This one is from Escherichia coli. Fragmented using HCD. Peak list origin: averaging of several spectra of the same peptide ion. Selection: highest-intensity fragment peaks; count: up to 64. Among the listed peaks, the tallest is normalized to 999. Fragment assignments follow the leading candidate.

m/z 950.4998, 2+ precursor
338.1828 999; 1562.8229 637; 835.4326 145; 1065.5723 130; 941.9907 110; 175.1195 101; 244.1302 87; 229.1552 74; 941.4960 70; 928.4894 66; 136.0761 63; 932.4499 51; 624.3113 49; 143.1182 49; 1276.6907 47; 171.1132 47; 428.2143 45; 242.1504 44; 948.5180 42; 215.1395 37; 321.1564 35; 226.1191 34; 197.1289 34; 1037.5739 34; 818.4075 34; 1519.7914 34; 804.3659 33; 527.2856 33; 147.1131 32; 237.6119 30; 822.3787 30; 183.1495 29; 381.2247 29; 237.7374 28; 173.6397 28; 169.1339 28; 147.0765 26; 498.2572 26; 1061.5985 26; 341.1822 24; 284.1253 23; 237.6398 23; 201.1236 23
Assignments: {"imm(Y)": 136.08, "y1": 175.12, "a2": 197.13, "int. TL": 215.14, "y2-NH3": 321.16, "y2": 338.18, "b3": 381.22, "int. PATLD": 498.26, "b5": 624.31, "y7-NH3": 818.41, "b7-NH3": 822.38, "y7": 835.43, "parent-H2O++": 941.50, "parent-NH3++": 941.99, "y8": 948.52, "a9": 1037.57, "y9": 1061.60, "b9": 1065.57, "y11": 1276.69, "y13": 1519.79, "b14": 1562.82}
Proposed peptides:
  Q(pyro)LRNENTLLPATLDYR 90%
Mods: cyclisation to pyroglutamate on Q1 | Molecular formula: C83H134N24O27 | Matched intensity: 76% | Bonds covered: 7 of 15 | From protein: tRNA uridine 5-carboxymethylaminomethyl modification enzyme MnmG (mnmG, P0A6U3) | Location: 562-577 | Protein's organism: Escherichia coli | Order not fixed by the main ion series: Q1-R3, N4-E5, N6-T7, P10-D14